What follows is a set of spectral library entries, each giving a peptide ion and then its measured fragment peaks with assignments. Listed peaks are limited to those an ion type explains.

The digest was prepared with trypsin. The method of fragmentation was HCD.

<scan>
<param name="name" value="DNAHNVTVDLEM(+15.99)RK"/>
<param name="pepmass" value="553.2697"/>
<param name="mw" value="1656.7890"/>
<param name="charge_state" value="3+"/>
<mzs>129.102 130.086 147.113 230.076 346.691 386.249 453.738 531.937 579.289 610.818 651.286 679.351 692.372 706.346 734.320 743.399 752.331 807.405 966.427</mzs>
<intensities>0.557 0.462 0.720 0.837 0.820 0.440 0.529 0.477 0.515 0.615 0.503 0.952 0.481 0.605 0.508 0.520 1.000 0.834 0.768</intensities>
<label>"y1-H2O" "y1-NH3" "y1" "b2" "y5^2+" "y3-CH4SO" "y7^2+" "precursor-CH4SO^3+" "y4" "y10^2+" "b6" "y11^2+" "y5" "y12-NH3^2+" "b7-H2O" "y6-CH4SO" "b7" "y6" "b9"</label>
</scan>
How sure: firm